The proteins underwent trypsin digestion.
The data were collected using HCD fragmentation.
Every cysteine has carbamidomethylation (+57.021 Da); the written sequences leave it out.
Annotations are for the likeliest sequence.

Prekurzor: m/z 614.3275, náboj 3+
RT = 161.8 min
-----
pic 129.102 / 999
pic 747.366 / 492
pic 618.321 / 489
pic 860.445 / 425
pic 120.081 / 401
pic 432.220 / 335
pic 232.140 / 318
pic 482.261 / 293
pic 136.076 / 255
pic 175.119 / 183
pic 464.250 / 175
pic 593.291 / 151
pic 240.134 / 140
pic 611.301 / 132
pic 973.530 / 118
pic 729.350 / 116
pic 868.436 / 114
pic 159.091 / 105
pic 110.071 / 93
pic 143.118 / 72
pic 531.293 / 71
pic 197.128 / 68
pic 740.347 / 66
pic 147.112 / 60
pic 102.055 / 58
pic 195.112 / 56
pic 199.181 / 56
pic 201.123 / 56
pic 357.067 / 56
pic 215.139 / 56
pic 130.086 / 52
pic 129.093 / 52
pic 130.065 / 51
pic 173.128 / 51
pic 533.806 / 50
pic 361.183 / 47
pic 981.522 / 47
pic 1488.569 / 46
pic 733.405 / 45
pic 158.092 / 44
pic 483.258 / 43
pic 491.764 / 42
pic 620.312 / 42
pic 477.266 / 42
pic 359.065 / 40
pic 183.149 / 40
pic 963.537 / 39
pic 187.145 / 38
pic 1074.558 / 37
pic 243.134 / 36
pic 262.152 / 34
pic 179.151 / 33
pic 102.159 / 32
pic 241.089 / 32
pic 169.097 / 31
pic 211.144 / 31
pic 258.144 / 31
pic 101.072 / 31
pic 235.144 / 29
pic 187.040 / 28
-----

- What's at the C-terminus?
  The residue is arginine (R).

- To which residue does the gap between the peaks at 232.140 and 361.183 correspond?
  The gap amounts to 129.043; the matching residue is glutamate (E) at residue mass 129.043.

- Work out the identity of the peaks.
  - y1 +R, 175.119
- y2 +G, 232.140
- y3 +E, 361.183
- y4 +A, 432.220
- y5 +V, 531.293
- y6 +S, 618.321
- y7 +E, 747.366
- y8 +L, 860.445
- y9 +I, 973.530
- b4, 482.261
- b5 +E, 611.301
- b6 +E, 740.347
- b7 +K, 868.436
- b8 +I, 981.522
- y1-NH3, 158.092
- y7-H2O, 729.350
- b4-H2O, 464.250
- b5-H2O, 593.291
- a2, 197.128
- int LE-CO, 215.139
- int KE-H2O, 240.134
- int LE, 243.134
- int KE, 258.144
- immonium Q, 101.072
- immonium E, 102.055

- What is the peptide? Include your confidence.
  [-17.0265]-QLKEEEKILESVAEGR
Match probability: 0.99

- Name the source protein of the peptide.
  Probable ATP-dependent RNA helicase DDX41 (DDX41, Q9UJV9), residues 109 to 124.